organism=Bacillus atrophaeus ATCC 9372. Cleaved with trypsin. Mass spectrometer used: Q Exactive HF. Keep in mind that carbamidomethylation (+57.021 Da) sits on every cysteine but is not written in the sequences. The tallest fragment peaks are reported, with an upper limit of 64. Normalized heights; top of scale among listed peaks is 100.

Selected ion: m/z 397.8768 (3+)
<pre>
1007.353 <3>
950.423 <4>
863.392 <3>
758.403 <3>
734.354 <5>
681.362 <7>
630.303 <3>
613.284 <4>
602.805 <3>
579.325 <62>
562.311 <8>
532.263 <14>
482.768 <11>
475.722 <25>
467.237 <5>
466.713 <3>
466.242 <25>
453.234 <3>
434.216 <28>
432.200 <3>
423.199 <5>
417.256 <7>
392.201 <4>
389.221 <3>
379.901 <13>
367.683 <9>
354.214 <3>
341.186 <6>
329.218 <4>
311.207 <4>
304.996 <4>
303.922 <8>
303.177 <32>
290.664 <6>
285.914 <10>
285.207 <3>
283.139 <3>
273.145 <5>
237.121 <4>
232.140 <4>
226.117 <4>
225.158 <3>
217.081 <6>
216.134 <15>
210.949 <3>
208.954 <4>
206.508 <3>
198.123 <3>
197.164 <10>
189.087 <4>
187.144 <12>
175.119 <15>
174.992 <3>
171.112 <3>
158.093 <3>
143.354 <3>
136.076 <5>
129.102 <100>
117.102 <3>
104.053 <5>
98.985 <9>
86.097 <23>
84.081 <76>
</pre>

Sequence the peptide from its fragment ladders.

Since the precursor at m/z 397.8768 has charge 3+, its neutral mass is 1190.609 Da.

y series | from C-terminus | start H2O + H+ (19.018):
y1 175.119: +156.101 = R
y2 232.140: +57.021 = G
y3 303.177: +71.037 = A
y4 434.216: +131.039 = M
y5 562.311: +128.095 = K
y7 734.354: +172.043 = a gap that may be D + G (this step gives no order)
y8 863.392: +129.038 = E
y9 950.423: +87.031 = S
Step from the last y ion to MH+: 241.19 = a gap that may be K + L/I (this step gives no order)

b fragments, read from the N-terminus, starting with one proton (1.007):
b? 329.218: +328.211 = a gap, not read here
b? 630.303: +301.085 = a gap, not read here
b? 758.403: +128.100 = K

Together the steps give [241.19 Da]SE[172.043 Da]KMAGR, with each open stretch written as its mass.

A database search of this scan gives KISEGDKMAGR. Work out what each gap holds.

241.19: KI, 241.179 by calculation
172.043: GD, 172.048 by calculation
The whole peptide comes to 1190.608 Da, against 1190.609 measured.

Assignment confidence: 99%
Identified fragments: 175.119 -> y1, 232.140 -> y2, 303.177 -> y3, 434.216 -> y4, 562.311 -> y5, 734.354 -> y7, 367.683 -> y7++, 863.392 -> y8, 432.200 -> y8++, 950.423 -> y9, 475.722 -> y9++, 532.263 -> y10++, 329.218 -> b3, 630.303 -> b6, 758.403 -> b7, 158.093 -> y1-NH3, 273.145 -> y5-NH3++, 423.199 -> y8-H2O++, 466.713 -> y9-H2O++, 225.158 -> b2-NH3, 311.207 -> b3-H2O, 613.284 -> b6-NH3, 392.201 -> p-NH3+++, 84.081 -> Imm-K-NH3, 86.097 -> Imm-L/I, 104.053 -> Imm-M